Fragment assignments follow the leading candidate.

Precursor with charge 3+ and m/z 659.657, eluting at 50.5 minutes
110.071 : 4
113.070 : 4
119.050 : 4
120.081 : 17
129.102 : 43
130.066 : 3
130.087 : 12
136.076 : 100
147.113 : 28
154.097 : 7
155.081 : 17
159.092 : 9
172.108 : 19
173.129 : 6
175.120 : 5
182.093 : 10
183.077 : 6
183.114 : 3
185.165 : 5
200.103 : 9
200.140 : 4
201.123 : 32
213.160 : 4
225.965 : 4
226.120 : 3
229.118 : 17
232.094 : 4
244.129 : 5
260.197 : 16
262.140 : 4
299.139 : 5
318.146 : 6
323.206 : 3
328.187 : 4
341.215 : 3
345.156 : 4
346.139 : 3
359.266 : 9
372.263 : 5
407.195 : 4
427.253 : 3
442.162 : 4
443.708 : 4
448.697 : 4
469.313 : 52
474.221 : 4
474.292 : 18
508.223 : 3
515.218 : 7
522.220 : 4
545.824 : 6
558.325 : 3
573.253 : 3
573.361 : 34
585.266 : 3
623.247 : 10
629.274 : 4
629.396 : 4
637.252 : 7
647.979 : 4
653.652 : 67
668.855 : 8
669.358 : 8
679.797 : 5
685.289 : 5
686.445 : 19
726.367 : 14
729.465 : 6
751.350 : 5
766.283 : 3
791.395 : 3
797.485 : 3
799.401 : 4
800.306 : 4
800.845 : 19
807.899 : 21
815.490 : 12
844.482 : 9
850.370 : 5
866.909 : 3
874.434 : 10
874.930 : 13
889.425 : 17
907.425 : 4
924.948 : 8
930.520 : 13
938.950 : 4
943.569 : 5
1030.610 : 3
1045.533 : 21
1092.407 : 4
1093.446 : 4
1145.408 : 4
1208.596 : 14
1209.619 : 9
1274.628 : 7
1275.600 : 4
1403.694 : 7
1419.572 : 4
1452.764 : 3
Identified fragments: y1-H2O (129.102) | y1-NH3 (130.087) | immonium Y (136.076) | y1 (147.113) | a2 (172.108) | b2-H2O (182.093) | b2-NH3 (183.077) | internal LV-CO (185.165) | b2 (200.103) | internal LV (213.160) | internal DK (244.129) | y2 (260.197) | internal LVD (328.187) | b3-H2O (345.156) | b3-NH3 (346.139) | y3 (359.266) | internal YDK (407.195) | internal LVDV (427.253) | internal YYD (442.162) | y4 (474.292) | b4-H2O (508.223) | b8-H2O 2+ (515.218) | internal DKYD (522.220) | y5 (573.361) | b5-H2O (623.247) | b10-H2O 2+ (637.252) | p-H2O 3+ (653.652) | y11 2+ (668.855) | y11 2+ isotope (669.358) | y6 (686.445) | y12 2+ (726.367) | b13-H2O 2+ (800.845) | y13 2+ (807.899) | y7 (815.490) | b14-H2O 2+ (850.370) | y14 2+ (889.425) | y15 2+ (924.948) | y8 (930.520) | y9 (1045.533) | y10 (1208.596)
Candidates, best first: {"QAYYDKYDDELVDVLK": 0.99}
Elemental formula: C90H133N19O31; Matched intensity: 61%; Backbone bonds with an ion: 15 of 15; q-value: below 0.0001; Measured neutral mass: 1975.949 Da; Order not shown by the fragments: none

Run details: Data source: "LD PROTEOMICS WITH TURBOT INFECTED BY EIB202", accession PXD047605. The sample derives from Scophthalmus maximus. Sample details: material: liver lipid droplets; time: 48 hours post-injection; treatment: PBS injection (control). Cleaved with trypsin. The mass spectrometer used was Q Exactive HF, with HCD as the fragmentation method.